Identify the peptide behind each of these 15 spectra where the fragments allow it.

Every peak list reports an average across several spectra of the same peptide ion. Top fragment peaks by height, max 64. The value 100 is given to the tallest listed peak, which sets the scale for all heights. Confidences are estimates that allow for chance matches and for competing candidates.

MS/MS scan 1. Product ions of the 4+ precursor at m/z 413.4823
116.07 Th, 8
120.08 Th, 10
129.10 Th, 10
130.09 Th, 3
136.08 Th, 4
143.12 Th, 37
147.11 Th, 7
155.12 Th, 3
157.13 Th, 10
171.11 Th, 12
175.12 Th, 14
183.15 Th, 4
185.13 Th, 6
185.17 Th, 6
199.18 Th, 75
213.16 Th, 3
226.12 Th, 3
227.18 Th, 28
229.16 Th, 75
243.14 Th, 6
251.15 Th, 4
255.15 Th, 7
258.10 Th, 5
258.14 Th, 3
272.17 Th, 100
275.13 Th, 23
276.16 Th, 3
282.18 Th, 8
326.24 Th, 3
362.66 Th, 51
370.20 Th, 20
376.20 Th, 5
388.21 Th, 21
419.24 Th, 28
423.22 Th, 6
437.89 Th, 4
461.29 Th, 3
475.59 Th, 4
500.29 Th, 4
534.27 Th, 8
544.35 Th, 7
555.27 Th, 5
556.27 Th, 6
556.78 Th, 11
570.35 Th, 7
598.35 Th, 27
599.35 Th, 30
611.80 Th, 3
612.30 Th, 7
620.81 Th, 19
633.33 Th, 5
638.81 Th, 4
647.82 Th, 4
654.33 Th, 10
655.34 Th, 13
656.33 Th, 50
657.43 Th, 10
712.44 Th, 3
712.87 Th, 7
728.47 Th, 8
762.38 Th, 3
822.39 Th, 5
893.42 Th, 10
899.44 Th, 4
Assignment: LLLAQGRHEVDFPR
Confidence: 99%
Calculated monoisotopic mass: 1649.9002 Da; Share of listed intensity explained: 45%; Bonds covered: 11 of 13
Annotated peaks: y2 = 272.17 | a2 = 199.18 | y11^2+ = 656.33 | y3 = 419.24 | b2 = 227.18 | y10^2+ = 620.81 | y1 = 175.12 | y9^2+ = 556.78 | int(LA-CO) = 157.13 | Imm-F = 120.08 | y4 = 534.27 | y12^2+ = 712.87 | y2-NH3 = 255.15 | y10-NH3^2+ = 612.30 | int(LA) = 185.13 | y5 = 633.33 | y11-NH3^2+ = 647.82 | y11^3+ = 437.89 | y7 = 899.44 | y12^3+ = 475.59 | y6 = 762.38 | y10-H2O^2+ = 611.80

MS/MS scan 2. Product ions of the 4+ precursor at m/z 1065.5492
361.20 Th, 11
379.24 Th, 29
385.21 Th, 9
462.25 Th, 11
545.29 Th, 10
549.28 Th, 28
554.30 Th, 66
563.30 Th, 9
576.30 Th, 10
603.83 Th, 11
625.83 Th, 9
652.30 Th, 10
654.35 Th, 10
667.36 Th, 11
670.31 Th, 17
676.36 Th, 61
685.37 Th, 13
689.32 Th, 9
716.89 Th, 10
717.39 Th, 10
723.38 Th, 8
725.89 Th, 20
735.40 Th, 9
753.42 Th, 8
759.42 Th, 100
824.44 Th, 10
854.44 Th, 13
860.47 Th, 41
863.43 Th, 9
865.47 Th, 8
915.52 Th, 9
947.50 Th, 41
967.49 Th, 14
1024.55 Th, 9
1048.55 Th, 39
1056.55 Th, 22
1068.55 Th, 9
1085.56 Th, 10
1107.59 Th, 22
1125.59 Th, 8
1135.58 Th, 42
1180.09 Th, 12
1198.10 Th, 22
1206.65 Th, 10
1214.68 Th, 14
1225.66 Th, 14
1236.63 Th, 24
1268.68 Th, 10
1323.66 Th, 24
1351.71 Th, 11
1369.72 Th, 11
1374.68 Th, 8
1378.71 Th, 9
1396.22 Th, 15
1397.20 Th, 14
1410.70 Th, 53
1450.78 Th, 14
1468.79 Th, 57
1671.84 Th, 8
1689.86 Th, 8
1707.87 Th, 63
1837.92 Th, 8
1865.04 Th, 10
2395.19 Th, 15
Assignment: MLPNNKPTATTVTVPVTVPTASTTEPTVSSTSTSTPISTWR
Confidence: 90%
Calculated monoisotopic mass: 4258.1679 Da; Share of listed intensity explained: 64%; Bonds covered: 17 of 40
Annotated peaks: y6 = 759.42 | y16 = 1707.87 | b13-H2O^2+ = 676.36 | b14 = 1468.79 | y13 = 1410.70 | y10 = 1135.58 | y7 = 860.47 | y8 = 947.50 | y9 = 1048.55 | y4 = 549.28 | y11 = 1236.63 | y12 = 1323.66 | y23^2+ = 1198.10 | b14-H2O^2+ = 725.89 | y23 = 2395.19 | y27^2+ = 1396.22 | b14-H2O = 1450.78 | y16^2+ = 854.44 | b13^2+ = 685.37 | y2 = 361.20 | b13-H2O = 1351.71 | b13 = 1369.72 | y3 = 462.25 | b18 = 1865.04 | b11-H2O^2+ = 576.30 | b12 = 1268.68 | b10 = 1068.55 | int(PTVS) = 385.21 | b12-H2O^2+ = 625.83 | y16-H2O = 1689.86

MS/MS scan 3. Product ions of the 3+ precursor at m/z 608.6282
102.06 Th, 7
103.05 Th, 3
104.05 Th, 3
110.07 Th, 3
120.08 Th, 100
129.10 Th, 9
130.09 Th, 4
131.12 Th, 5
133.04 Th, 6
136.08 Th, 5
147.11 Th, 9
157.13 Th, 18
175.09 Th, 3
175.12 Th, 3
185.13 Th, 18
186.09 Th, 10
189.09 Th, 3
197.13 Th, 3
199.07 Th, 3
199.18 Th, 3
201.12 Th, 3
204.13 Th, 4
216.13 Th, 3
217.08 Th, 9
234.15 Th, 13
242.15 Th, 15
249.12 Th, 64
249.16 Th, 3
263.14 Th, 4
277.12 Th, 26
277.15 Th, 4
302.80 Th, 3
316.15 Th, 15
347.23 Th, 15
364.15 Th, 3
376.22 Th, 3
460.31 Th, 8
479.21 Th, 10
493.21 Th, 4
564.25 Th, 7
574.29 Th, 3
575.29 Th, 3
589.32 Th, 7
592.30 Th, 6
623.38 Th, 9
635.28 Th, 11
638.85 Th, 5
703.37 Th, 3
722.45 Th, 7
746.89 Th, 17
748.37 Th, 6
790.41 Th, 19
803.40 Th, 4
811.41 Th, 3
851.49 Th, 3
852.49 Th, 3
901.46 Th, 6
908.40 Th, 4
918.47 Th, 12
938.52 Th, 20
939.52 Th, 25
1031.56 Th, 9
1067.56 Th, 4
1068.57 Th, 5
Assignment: MKSDLVELC[+57.0215]LAAC[+57.0215]EGK
Confidence: 90%
Calculated monoisotopic mass: 1822.8627 Da; Share of listed intensity explained: 15%; Bonds covered: 9 of 15
Annotated peaks: y3-NH3 = 316.15 | y6 = 635.28 | y1-H2O = 129.10 | y1 = 147.11 | Imm-E = 102.06 | y5 = 564.25 | y7 = 748.37 | Imm-C(cam) = 133.04 | y4 = 493.21 | b7 = 803.40 | y1-NH3 = 130.09 | y8 = 908.40 | y2 = 204.13 | b5 = 575.29 | Imm-M = 104.05

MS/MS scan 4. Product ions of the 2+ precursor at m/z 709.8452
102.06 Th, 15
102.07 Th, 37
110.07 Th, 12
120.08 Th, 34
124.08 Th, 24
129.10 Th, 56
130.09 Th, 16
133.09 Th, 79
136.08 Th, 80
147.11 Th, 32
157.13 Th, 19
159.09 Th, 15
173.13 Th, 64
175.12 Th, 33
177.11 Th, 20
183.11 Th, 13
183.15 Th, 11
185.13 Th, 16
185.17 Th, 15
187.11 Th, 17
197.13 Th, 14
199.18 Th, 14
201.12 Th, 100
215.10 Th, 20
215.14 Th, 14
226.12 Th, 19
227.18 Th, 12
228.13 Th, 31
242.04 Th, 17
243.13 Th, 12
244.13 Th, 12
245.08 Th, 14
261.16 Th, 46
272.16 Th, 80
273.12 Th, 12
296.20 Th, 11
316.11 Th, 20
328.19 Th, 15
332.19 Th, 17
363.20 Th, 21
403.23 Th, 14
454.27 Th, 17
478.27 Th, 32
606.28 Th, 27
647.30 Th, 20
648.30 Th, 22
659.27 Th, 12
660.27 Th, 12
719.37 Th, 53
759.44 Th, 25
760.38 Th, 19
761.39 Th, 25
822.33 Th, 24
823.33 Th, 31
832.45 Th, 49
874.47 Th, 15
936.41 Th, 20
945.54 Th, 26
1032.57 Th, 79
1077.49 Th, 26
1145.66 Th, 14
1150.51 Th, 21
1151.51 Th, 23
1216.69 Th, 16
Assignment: LN[+0.9840]IGEDVEEMLR
Confidence: 60%
Annotated peaks: a2 = 201.12 | y1 = 175.12 | y9 = 1077.49 | Imm-E = 102.06

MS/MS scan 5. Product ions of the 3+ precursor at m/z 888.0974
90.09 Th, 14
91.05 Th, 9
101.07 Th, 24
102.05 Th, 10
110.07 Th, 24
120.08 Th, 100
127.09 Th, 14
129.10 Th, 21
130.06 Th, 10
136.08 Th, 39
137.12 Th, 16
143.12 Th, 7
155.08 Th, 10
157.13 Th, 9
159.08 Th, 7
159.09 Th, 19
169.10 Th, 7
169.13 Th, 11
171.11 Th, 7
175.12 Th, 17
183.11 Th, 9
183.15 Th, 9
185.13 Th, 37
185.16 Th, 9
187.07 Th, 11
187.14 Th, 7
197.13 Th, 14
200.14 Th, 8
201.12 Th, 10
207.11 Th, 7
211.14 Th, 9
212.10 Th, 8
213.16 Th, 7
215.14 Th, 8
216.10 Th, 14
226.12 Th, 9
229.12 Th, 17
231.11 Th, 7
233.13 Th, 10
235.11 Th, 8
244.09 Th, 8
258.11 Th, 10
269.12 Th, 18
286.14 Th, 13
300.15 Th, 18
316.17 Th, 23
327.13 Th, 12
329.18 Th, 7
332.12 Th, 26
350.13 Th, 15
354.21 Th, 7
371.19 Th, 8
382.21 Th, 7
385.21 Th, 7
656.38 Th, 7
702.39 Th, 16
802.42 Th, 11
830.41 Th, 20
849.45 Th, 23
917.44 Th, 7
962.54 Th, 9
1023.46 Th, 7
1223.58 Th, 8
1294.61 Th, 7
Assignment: LTGGLQLPN[+0.9840]DETGDC[+57.0215]QLFTQNLAR
Confidence: 90%
Calculated monoisotopic mass: 2661.2704 Da; Share of listed intensity explained: 29%; Bonds covered: 6 of 23
Annotated peaks: Imm-F = 120.08 | Imm-Q = 101.07 | y7 = 849.45 | y1 = 175.12 | y6 = 702.39 | int(TGG) = 216.10 | b2-H2O = 197.13 | Imm-E = 102.05 | y8 = 962.54 | b2 = 215.14 | b12-NH3 = 1223.58 | b4 = 329.18 | a2 = 187.14

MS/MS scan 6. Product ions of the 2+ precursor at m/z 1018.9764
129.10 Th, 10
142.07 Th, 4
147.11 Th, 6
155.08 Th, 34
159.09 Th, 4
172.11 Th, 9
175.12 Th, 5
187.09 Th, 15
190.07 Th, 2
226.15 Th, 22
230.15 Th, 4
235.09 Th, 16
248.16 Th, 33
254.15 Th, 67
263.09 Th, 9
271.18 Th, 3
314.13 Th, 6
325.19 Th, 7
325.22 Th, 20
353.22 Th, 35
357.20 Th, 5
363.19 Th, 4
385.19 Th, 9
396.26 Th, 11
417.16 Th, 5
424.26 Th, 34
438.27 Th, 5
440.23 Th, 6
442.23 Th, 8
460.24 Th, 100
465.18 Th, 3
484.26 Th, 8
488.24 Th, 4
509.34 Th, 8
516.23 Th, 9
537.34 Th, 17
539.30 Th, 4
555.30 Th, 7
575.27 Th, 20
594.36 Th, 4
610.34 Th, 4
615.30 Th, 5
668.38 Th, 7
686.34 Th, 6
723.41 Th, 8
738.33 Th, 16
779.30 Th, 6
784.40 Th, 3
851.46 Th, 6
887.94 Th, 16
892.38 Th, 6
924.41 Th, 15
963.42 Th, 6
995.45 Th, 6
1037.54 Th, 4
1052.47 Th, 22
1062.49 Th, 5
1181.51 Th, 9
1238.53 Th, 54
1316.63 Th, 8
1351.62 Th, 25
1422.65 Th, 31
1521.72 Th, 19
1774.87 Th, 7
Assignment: MMPGVVALGEGAWYDPDTK
Confidence: 99%
Calculated monoisotopic mass: 2035.9383 Da; Share of listed intensity explained: 76%; Bonds covered: 16 of 18
Annotated peaks: y4 = 460.24 | int(PGV) = 254.15 | y11 = 1238.53 | int(PGVV) = 353.22 | int(PGVVA) = 424.26 | int(PG) = 155.08 | y2 = 248.16 | y13 = 1422.65 | y12 = 1351.62 | y9 = 1052.47 | y5 = 575.27 | y14 = 1521.72 | int(PGVVAL) = 537.34 | a2 = 235.09 | y6 = 738.33 | y17^2+ = 887.94 | y7 = 924.41 | y1-H2O = 129.10 | int(MPGV) = 385.19 | y10 = 1181.51 | b2 = 263.09 | b5 = 516.23 | y4-H2O = 442.23 | y17 = 1774.87 | y1 = 147.11 | b7 = 686.34 | y8 = 995.45 | int(PDT) = 314.13 | b6 = 615.30 | b4 = 417.16 | a5 = 488.24 | y2-H2O = 230.15 | y3 = 363.19 | Imm-W = 159.09 | int(WYD) = 465.18

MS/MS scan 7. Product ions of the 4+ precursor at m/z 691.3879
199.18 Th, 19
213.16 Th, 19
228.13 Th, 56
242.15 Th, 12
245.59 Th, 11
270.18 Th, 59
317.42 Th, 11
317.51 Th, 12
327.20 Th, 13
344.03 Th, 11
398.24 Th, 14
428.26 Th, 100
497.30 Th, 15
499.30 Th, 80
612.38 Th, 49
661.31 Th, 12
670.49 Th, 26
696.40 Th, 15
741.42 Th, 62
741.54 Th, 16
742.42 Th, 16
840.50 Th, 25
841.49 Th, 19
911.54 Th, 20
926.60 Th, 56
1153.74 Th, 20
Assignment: LNVALTASGLLELVSDSPAAVELAPGVR
Confidence: 90%
Calculated monoisotopic mass: 2761.5226 Da; Share of listed intensity explained: 63%; Bonds covered: 9 of 27
Annotated peaks: y4 = 428.26 | y5 = 499.30 | y7 = 741.42 | b2 = 228.13 | b6 = 612.38 | y8 = 840.50 | y9 = 911.54 | y8 iso1 = 841.49 | int(LV) = 213.16 | y7 iso1 = 742.42 | b4 = 398.24 | b3 = 327.20 | int(AAV) = 242.15

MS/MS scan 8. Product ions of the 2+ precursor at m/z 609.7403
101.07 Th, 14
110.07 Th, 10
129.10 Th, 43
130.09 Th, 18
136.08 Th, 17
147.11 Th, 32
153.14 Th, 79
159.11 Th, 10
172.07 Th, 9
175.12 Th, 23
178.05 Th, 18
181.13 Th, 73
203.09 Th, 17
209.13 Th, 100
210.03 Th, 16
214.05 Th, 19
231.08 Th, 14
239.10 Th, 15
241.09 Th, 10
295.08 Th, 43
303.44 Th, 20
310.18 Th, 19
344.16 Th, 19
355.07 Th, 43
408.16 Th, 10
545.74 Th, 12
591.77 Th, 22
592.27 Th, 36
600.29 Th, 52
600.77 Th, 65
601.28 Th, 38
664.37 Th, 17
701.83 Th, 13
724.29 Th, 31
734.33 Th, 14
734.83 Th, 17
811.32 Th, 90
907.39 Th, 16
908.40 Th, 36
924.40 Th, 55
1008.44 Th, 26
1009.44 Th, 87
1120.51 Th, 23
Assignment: M[+15.9949]M[+15.9949]ISGSMC[+57.0215]NR
Confidence: 90%
Calculated monoisotopic mass: 1217.4661 Da; Share of listed intensity explained: 21%; Bonds covered: 4 of 9
Annotated peaks: y7 = 811.32 | y8 = 924.40 | b2 = 295.08 | y6 = 724.29 | y1 = 175.12 | b3-CH4SO = 344.16 | b2-CH4SO = 231.08 | b3 = 408.16

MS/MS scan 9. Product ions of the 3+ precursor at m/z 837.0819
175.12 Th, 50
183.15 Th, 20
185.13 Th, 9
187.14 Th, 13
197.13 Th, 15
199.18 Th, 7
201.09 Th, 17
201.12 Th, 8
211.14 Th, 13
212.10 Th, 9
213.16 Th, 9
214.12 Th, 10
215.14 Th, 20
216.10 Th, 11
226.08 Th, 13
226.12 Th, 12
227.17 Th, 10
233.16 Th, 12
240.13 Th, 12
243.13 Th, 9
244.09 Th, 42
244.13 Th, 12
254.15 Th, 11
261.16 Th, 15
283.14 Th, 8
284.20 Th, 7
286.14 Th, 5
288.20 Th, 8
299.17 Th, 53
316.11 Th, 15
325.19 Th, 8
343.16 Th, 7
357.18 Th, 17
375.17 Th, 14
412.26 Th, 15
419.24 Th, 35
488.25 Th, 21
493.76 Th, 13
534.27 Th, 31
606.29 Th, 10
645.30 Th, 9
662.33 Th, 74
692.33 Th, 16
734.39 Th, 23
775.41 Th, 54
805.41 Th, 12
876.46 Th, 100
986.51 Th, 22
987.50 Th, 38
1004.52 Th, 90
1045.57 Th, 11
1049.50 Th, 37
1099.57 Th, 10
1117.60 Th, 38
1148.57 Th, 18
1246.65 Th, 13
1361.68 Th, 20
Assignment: MDKIFVDEAVN[+0.9840]ELQTIQDMLR
Confidence: 99%
Calculated monoisotopic mass: 2508.2240 Da; Share of listed intensity explained: 75%; Bonds covered: 15 of 20
Annotated peaks: y7 = 876.46 | y8 = 1004.52 | y5 = 662.33 | y6 = 775.41 | y1 = 175.12 | int(QD) = 244.09 | y9 = 1117.60 | y8-NH3 = 987.50 | b9 = 1049.50 | y3 = 419.24 | y4 = 534.27 | b6 = 734.39 | y8-H2O = 986.51 | b4 = 488.25 | y11 = 1361.68 | int(TI) = 215.14 | b10 = 1148.57 | int(EA) = 201.09 | int(IQD) = 357.18 | int(DEA) = 316.11 | int(TI-H2O) = 197.13 | int(IF) = 261.16 | b3 = 375.17 | int(TI-CO) = 187.14 | y8-H2O^2+ = 493.76 | y10 = 1246.65 | int(IF-CO) = 233.16 | int(DK) = 244.13 | int(QD-CO) = 216.10 | y5-NH3 = 645.30 | int(EL) = 243.13 | y2 = 288.20 | int(AVN[+0.9840]) = 286.14

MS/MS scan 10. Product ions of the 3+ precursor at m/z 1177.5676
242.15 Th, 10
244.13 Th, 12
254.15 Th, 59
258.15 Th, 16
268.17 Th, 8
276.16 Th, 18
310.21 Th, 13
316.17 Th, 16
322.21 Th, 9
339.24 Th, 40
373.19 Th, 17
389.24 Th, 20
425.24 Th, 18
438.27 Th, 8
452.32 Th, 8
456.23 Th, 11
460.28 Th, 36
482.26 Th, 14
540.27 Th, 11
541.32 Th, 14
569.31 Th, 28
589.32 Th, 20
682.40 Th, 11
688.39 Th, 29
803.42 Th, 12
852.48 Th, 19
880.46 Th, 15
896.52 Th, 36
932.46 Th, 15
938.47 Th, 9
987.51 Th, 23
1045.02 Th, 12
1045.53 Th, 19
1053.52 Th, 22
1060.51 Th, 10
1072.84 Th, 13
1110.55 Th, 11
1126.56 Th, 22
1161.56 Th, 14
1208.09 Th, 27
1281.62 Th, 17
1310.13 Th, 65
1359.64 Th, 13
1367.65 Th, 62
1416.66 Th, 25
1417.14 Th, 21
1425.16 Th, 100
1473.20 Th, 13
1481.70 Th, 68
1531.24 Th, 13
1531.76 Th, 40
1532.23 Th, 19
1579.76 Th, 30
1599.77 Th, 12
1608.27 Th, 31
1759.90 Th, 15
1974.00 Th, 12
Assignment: MAIGPVIDN[+0.9840]GFYYDVDLDRTLTQEDVEALEK
Confidence: 99%
Calculated monoisotopic mass: 3529.6810 Da; Share of listed intensity explained: 81%; Bonds covered: 22 of 30
Annotated peaks: y24^2+ = 1425.16 | y25^2+ = 1481.70 | y22^2+ = 1310.13 | y23^2+ = 1367.65 | int(GPV) = 254.15 | y26^2+ iso1 = 1531.76 | y4 = 460.28 | y28^2+ = 1608.27 | y27^2+ = 1579.76 | y6 = 688.39 | b6 = 569.31 | y20^2+ = 1208.09 | y24-NH3^2+ = 1416.66 | y17^2+ = 987.51 | y19^2+ = 1126.56 | y24-NH3^2+ iso1 = 1417.14 | y5 = 589.32 | y3 = 389.24 | y18^2+ iso1 = 1045.53 | int(PVID) = 425.24 | y2 = 276.16 | y21^2+ = 1281.62 | b4 = 373.19 | b3 = 316.17 | y2-H2O = 258.15 | y8 = 932.46 | y15 = 1759.90 | y15^2+ = 880.46 | y10 = 1161.56 | a6 = 541.32 | y25-NH3^2+ = 1473.20 | y26^2+ = 1531.24 | int(PVI) = 310.21 | y18^2+ = 1045.02 | y7 = 803.42 | y17 = 1974.00 | y28-NH3^2+ = 1599.77 | b7 = 682.40 | int(PVIDN[+0.9840]) = 540.27 | int(AIG) = 242.15 | y9 = 1060.51 | int(IGP) = 268.17

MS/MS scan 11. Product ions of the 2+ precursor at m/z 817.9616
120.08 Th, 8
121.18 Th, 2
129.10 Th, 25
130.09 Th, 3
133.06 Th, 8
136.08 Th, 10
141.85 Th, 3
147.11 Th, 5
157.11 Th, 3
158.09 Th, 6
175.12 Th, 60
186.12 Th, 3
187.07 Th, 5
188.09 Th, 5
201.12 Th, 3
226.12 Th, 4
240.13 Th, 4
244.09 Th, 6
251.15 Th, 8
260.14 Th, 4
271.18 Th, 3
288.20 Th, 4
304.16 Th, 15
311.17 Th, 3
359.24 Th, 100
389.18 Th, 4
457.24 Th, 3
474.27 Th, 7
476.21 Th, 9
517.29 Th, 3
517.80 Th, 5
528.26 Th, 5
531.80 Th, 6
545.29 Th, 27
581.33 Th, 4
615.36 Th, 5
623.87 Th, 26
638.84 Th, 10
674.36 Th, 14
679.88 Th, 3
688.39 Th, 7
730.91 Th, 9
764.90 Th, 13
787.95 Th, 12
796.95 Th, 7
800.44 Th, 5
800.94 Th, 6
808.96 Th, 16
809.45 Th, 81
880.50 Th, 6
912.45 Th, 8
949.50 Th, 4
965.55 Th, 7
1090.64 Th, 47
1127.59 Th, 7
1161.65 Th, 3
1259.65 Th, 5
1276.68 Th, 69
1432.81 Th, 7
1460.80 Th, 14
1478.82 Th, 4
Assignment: MKERPIGHLVDALR
Confidence: 99%
Calculated monoisotopic mass: 1633.9086 Da; Share of listed intensity explained: 76%; Bonds covered: 10 of 13
Annotated peaks: y3 = 359.24 | precursor-NH3^2+ = 809.45 | b11 = 1276.68 | y1 = 175.12 | y10 = 1090.64 | b4 = 545.29 | y11^2+ = 623.87 | precursor-H2O^2+ = 808.96 | b13 = 1460.80 | b12^2+ = 674.36 | b11^2+ = 638.84 | b13^2+ = 730.91 | int(HL) = 251.15 | y4 = 474.27 | a13 = 1432.81 | y12^2+ = 688.39 | y8 = 880.50 | b9^2+ = 531.80 | y1-NH3 = 158.09 | b4-NH3 = 528.26 | int(DA) = 187.07 | b11-NH3 = 1259.65 | y11-NH3^2+ = 615.36 | b8 = 949.50 | b3 = 389.18 | b10^2+ = 581.33 | y2 = 288.20 | b2 = 260.14 | y1-H2O = 157.11 | y2-NH3 = 271.18 | y4-NH3 = 457.24 | y12-NH3^2+ = 679.88 | b10 = 1161.65 | a4 = 517.29

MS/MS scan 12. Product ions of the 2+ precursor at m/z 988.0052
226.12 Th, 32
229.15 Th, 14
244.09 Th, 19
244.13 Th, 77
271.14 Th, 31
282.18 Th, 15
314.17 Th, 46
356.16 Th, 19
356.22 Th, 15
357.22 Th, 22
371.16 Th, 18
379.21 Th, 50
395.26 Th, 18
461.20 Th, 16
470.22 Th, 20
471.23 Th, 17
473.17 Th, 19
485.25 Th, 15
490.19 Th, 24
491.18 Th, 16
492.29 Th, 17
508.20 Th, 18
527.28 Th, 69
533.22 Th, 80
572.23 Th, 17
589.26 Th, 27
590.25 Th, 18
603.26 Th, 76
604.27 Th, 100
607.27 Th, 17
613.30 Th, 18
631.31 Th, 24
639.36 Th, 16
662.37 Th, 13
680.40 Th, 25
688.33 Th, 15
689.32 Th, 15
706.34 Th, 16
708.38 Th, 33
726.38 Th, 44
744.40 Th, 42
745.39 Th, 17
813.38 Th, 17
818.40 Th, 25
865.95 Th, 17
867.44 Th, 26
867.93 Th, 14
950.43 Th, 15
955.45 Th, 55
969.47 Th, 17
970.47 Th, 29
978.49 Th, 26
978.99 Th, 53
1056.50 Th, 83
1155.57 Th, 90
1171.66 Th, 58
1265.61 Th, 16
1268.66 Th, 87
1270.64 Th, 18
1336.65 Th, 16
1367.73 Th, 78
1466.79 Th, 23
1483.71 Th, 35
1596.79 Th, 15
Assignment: LQHLFATTLHSLAGEHEA
Confidence: 90%
Calculated monoisotopic mass: 1973.9959 Da; Share of listed intensity explained: 13%; Bonds covered: 8 of 17
Annotated peaks: b3 = 379.21 | y14 = 1483.71 | y16^2+ = 867.44 | y3 = 356.16 | y8 = 813.38 | b4 = 492.29 | y12 = 1265.61 | y13 = 1336.65 | b5 = 639.36 | y15 = 1596.79 | y9 = 950.43 | y16^2+ iso1 = 867.93

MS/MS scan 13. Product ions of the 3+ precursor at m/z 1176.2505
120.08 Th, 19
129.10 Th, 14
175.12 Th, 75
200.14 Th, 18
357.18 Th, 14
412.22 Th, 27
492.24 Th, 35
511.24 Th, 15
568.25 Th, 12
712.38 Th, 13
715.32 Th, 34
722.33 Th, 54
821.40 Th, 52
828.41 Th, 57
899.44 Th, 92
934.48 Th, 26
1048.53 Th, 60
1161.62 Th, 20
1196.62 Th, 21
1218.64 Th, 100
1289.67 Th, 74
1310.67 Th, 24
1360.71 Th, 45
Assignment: MLEHGFIAPSINIEELDEQAAGLNIVTETTDR
Confidence: 99%
Calculated monoisotopic mass: 3525.7297 Da; Share of listed intensity explained: 96%; Bonds covered: 18 of 31
Annotated peaks: y11 = 1218.64 | b8 = 899.44 | y1 = 175.12 | y12 = 1289.67 | y9 = 1048.53 | b7 = 828.41 | y6 = 722.33 | y7 = 821.40 | y13 = 1360.71 | y4 = 492.24 | b6 = 715.32 | int(PSIN) = 412.22 | y8 = 934.48 | b12 = 1310.67 | b11 = 1196.62 | y10 = 1161.62 | Imm-F = 120.08 | b4 = 511.24 | int(NIE) = 357.18 | b13^2+ = 712.38 | b5 = 568.25

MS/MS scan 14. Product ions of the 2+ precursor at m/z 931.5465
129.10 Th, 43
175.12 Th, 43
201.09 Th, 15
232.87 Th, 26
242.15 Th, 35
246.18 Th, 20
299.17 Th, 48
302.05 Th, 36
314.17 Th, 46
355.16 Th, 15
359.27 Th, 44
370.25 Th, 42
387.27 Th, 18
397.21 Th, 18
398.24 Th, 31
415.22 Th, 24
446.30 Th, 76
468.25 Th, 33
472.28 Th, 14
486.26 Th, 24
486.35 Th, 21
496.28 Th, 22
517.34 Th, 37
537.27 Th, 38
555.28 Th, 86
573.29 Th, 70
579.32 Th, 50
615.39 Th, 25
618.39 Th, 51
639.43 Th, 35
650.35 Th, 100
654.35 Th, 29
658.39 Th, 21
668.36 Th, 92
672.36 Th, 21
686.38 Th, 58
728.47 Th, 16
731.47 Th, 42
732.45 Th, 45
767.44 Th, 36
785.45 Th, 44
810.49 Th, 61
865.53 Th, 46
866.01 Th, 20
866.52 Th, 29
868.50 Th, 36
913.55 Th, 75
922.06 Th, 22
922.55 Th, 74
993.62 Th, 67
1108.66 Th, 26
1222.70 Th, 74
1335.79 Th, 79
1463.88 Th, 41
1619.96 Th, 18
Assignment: LQ[+0.9840]GVKINDKHIEVIVR
Confidence: 65%
Could also be: LQGVKIN[+0.9840]DKHIEVIVR, probability 30%
Annotated peaks (top candidate): y11 = 1335.79 | y10 = 1222.70 | precursor-H2O^2+ = 922.55 | y8 = 993.62 | y14^2+ = 810.49 | y7 = 865.53 | y12^2+ = 732.45 | y1 = 175.12 | y3-NH3 = 370.25 | y12 = 1463.88 | y15-H2O^2+ iso1 = 866.52 | y9 = 1108.66 | y5 = 615.39 | y4 = 486.35 | y15-H2O^2+ = 866.01 | y3 = 387.27 | y14 = 1619.96 | y6 = 728.47

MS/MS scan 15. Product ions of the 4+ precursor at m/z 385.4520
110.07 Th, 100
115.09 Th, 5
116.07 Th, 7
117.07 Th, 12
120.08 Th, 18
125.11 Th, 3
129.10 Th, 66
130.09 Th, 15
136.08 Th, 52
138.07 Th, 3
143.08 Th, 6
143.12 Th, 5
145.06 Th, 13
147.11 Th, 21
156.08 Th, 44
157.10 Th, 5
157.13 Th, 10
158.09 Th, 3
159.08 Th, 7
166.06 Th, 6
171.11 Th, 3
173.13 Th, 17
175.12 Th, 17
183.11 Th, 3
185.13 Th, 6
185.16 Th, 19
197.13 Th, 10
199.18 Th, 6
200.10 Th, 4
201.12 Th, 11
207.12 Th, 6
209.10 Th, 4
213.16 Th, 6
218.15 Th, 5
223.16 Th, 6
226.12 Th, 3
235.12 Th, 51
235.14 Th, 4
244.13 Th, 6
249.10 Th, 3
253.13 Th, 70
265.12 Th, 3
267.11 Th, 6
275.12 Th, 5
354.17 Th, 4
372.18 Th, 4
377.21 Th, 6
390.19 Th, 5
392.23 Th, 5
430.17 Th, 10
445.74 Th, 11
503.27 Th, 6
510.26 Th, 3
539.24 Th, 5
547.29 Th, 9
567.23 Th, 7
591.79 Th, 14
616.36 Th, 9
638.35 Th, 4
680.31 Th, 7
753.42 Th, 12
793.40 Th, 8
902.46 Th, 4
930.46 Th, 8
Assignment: LSGVYEHHILHPH
Confidence: 99%
Calculated monoisotopic mass: 1537.7790 Da; Share of listed intensity explained: 68%; Bonds covered: 10 of 12
Annotated peaks: Imm-H = 110.07 | y2 = 253.13 | int(GV-CO) = 129.10 | Imm-Y = 136.08 | y2-H2O = 235.12 | y1 = 156.08 | a2 = 173.13 | y9^2+ = 591.79 | int(SG) = 145.06 | y6 = 753.42 | int(SG-CO) = 117.07 | b2 = 201.12 | y7^2+ = 445.74 | int(YEH) = 430.17 | y5 = 616.36 | int(YEHH) = 567.23 | int(SGV) = 244.13 | y4 = 503.27 | int(EH) = 267.11 | y6^2+ = 377.21 | y3 = 390.19 | int(GV) = 157.10 | int(HH) = 275.12 | y3-H2O = 372.18 | b2-H2O = 183.11 | y8^2+ = 510.26 | int(SGV-H2O) = 226.12 | y1-H2O = 138.07 | int(EH-H2O) = 249.10

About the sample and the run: The sample originates from Escherichia coli. MS2 fragmentation method: HCD.